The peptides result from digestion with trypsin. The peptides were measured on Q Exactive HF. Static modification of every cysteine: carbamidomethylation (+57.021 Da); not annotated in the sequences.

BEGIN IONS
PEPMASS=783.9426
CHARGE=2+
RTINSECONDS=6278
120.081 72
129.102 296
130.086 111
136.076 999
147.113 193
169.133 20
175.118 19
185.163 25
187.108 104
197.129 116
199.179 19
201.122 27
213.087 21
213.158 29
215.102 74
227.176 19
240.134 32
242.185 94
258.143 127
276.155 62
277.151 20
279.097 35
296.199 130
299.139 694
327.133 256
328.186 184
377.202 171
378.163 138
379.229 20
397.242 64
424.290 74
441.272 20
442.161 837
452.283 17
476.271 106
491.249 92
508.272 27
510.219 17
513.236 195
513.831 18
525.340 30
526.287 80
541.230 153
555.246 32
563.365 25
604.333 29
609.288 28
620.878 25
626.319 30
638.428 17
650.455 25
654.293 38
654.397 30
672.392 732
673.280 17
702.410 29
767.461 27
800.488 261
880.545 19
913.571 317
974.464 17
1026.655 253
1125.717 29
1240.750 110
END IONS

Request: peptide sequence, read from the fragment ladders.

The precursor m/z of 783.9426 at charge 2+ translates to a neutral mass of 1565.871 Da.

From a start of water plus a proton (19.018), the y ions read from the C-terminal end:
y1 147.113: +128.095 = K
y2 276.155: +129.042 = E
y3 377.202: +101.047 = T
y4 476.271: +99.069 = V
y6 672.392: +196.121 = a gap consistent with P + V
y7 800.488: +128.096 = K
y8 913.571: +113.083 = L/I
y9 1026.655: +113.084 = L/I
y10 1125.717: +99.062 = V
y11 1240.750: +115.033 = D
MH+ exceeds the last y ion by 326.13, corresponding to perhaps Y + Y

Start at 1.007 (a proton) and follow the b series from the N-terminus:
b2 327.133: +326.126 = perhaps Y + Y
b3 442.161: +115.028 = D
b4 541.230: +99.069 = V

The steps fix {326.126}DVLLK{196.121}VTEK, where a mass stands for residues that they leave open. L is written for L/I.

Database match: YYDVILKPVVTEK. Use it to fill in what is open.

326.126: YY, 326.127 by calculation
196.121: PV, 196.121 by calculation
Whole peptide: calculated 1565.870 Da, measured 1565.871.

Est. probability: 99%
Fragment matches: y1-H2O at 129.102 | y1-NH3 at 130.086 | imm. Y at 136.076 | y1 at 147.113 | internal-PV-CO at 169.133 | internal-DV-CO at 187.108 | internal-PV at 197.129 | internal-IL-CO at 199.179 | internal-VT at 201.122 | internal-VI at 213.158 | internal-DV at 215.102 | internal-IL at 227.176 | internal-LK at 242.185 | y2-H2O at 258.143 | y2 at 276.155 | internal-YD at 279.097 | internal-PVV at 296.199 | a2 at 299.139 | b2 at 327.133 | y6-NH3++ at 328.186 | y3 at 377.202 | internal-YDV at 378.163 | internal-PVVT at 397.242 | internal-KPVV at 424.290 | internal-DVIL at 441.272 | b3 at 442.161 | y4 at 476.271 | internal-YDVI at 491.249 | a4 at 513.236 | y9++ at 513.831 | internal-PVVTE at 526.287 | b4 at 541.230 | y10++ at 563.365 | y11++ at 620.878 | y6 at 672.392 | y12++ at 702.410 | y7 at 800.488 | y8 at 913.571 | y9 at 1026.655 | y10 at 1125.717 | y11 at 1240.750